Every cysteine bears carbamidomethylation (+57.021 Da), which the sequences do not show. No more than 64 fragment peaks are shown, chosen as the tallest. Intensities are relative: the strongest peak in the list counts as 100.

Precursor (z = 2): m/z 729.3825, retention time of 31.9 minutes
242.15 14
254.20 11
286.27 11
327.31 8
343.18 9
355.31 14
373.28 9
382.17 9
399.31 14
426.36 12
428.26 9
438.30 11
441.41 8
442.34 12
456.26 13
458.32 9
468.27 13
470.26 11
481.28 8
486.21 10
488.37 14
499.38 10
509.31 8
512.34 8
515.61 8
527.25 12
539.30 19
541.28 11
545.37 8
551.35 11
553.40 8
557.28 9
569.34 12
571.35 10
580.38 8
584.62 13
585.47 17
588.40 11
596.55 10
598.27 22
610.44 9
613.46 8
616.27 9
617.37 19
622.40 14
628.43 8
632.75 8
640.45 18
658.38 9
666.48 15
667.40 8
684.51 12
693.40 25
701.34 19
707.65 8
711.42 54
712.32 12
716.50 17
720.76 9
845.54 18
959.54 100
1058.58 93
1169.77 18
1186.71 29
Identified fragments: 488.37 = y4 | 617.37 = y5 | 716.50 = y6 | 845.54 = y7 | 959.54 = y8 | 1058.58 = y9 | 1186.71 = y10 | 499.38 = b5 | 613.46 = b6 | 286.27 = y2-H2O | 399.31 = y3-H2O | 254.20 = b3-H2O | 481.28 = b5-H2O
ID: GTLQVNEVEALER
Match confidence: 0.99
Mods: none | Formula: C61H104N18O23 | Theoretical neutral mass: 1456.7522 Da | Share of listed intensity explained: 36% | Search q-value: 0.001 | Precursor neutral mass: 1456.750 Da | Order taken from the database: G1-L3, A10-R13

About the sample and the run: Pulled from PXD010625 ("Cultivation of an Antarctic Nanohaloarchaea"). The sample: run type: fraction series; organism: Candidatus Nanohaloarchaeum antarcticus with Halorubrum lacusprofundi (enrichment co-culture); material: cells (whole cell protein extract); extract: SDS-PAGE gel slice, in-gel trypsin digest; fraction: gel slice 175-315 kDa. Protease for the digest: trypsin. For these measurements the instrument was Orbitrap Fusion Lumos. Fragments were measured at unit resolution, so match them within 0.5 m/z.